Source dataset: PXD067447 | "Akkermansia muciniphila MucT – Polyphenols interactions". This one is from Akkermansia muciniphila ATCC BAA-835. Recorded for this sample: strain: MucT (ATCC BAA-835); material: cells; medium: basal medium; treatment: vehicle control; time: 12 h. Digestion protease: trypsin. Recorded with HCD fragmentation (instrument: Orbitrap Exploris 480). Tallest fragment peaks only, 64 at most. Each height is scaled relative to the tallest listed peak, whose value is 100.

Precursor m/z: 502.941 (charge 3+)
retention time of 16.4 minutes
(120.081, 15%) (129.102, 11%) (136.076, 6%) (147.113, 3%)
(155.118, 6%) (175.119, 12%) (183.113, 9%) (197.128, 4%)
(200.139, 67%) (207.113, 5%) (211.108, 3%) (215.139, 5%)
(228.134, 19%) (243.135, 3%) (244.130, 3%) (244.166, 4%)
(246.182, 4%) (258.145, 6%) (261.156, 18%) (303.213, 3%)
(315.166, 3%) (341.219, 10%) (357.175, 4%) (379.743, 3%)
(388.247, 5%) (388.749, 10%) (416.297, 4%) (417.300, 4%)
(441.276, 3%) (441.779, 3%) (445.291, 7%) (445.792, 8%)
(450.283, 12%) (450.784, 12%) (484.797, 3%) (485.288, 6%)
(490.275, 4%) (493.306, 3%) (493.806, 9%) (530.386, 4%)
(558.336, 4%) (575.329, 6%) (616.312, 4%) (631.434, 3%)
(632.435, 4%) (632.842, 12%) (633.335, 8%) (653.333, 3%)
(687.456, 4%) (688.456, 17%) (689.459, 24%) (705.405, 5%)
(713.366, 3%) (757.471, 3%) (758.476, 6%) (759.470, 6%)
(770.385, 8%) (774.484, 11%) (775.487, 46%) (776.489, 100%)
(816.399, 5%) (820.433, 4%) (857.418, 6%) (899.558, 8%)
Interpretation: EIDGLEIHRTPAR, 90%
Chemical formula: C64H107N21O21
Explained intensity: 7%
Protein: Glycosyl transferase group 1 (Amuc_0759, B2UQ60)
Location: 47-59
Precursor neutral mass: 1505.801 Da
Order not shown by the fragments: E1-I2, G4-L5, E6-A12
Ions assigned: 175.119 y1 | 215.139 a2 | 243.135 b2 | 490.275 y8^2 | 575.329 y10^2 | 632.842 y11^2
Probable second peptide in the scan: FSGPSGMPPK [z=2] - 147.113 y1 | 244.166 y2 | 341.219 y3 | 616.312 y6 | 713.366 y7 | 770.385 y8 | 857.418 y9